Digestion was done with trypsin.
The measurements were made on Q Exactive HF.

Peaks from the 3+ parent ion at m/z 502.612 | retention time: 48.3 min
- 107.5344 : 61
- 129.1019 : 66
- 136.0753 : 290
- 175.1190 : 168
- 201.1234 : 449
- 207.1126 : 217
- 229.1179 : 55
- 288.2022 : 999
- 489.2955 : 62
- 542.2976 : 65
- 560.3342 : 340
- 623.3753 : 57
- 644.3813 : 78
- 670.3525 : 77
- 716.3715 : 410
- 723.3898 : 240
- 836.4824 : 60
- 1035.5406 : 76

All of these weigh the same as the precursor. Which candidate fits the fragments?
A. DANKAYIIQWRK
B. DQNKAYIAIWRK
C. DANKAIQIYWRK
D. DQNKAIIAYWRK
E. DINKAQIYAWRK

Answer: E

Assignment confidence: firm, 99%
Annotation:
y1-H2O+: 129.1019
immonium Y: 136.0753
a2+: 201.1234
b2+: 229.1179
y3+: 489.2955
b5+: 542.2976
y4+: 560.3342
b6+: 670.3525
y5+: 723.3898
y6+: 836.4824